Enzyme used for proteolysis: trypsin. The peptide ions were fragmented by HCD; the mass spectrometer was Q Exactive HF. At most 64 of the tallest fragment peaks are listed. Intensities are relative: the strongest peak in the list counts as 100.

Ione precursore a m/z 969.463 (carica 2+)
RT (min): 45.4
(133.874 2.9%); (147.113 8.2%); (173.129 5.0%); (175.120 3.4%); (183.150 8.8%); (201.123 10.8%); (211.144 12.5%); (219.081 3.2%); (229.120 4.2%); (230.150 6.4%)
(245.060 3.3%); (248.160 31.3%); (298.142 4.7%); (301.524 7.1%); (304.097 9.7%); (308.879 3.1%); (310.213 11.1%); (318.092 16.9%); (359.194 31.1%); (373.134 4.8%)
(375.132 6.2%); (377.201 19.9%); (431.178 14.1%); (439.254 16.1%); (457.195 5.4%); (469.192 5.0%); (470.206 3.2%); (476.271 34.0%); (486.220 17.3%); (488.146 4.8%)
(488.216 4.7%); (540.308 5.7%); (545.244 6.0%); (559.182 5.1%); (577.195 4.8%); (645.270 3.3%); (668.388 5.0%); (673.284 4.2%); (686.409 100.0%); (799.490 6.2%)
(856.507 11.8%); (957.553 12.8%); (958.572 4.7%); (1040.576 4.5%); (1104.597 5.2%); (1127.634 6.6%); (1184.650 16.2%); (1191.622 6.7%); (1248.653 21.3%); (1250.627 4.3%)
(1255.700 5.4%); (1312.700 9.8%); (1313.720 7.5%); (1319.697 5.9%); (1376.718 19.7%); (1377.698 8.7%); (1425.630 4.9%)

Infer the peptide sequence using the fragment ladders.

Neutral precursor mass: 1936.911 Da, from m/z 969.463 at charge 2+.

Here is the y series, read from the C-terminus and starting from water plus a proton (19.018):
y1 147.113: +128.095 = K
y2 248.160: +101.047 = T
y3 377.201: +129.041 = E
y4 476.271: +99.070 = V
y6 686.409: +210.138 = a gap that could be L/I + P
y7 799.490: +113.081 = L/I
y8 856.507: +57.017 = G
y9 957.553: +101.046 = T
y10 1104.597: +147.044 = M(+15.99)
y11 1191.622: +87.025 = S
y12 1248.653: +57.031 = G
y13 1319.697: +71.044 = A
y14 1376.718: +57.021 = G
MH+ - last y ion: 561.20 = residues not identified by this step

b series, N-terminal end first, starting from the mass of a proton (1.007):
b2 201.123: +200.116 = a gap that could be L/I + S, or T + V
b4 431.178: +230.055 = a mass that would fit D + D

Between the cleavages of b 431.178 and y 1376.718, by the precursor mass: 131.03 = M

Reading, N- to C-terminus: {200.116}{230.055}MGAGSM[+15.9949]TGL{210.138}VETK (unresolved stretches are given as masses). Leu and Ile weigh the same, so both are written L.

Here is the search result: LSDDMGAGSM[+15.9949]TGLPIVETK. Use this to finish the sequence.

200.116: LS, 200.116 by calculation
230.055: DD, 230.054 by calculation
210.138: PI, 210.137 by calculation
Calculated mass 1936.912 Da; observed 1936.911 Da.

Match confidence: almost certain, 99%
Matched peaks: 147.113: y1; 248.160: y2; 377.201: y3; 476.271: y4; 686.409: y6; 799.490: y7; 856.507: y8; 957.553: y9; 1104.597: y10; 1191.622: y11; 1248.653: y12; 1319.697: y13; 1376.718: y14; 201.123: b2; 431.178: b4; 230.150: y2-H2O; 359.194: y3-H2O; 668.388: y6-H2O; 1127.634: y11-CH4SO; 1184.650: y12-CH4SO; 298.142: b3-H2O; 173.129: a2; 183.150: int(LP-CO); 211.144: int(LP); 229.120: int(VE); 304.097: int(DMG); 310.213: int(PIV); 318.092: int(SDD); 375.132: int(DMGA); 439.254: int(PIVE)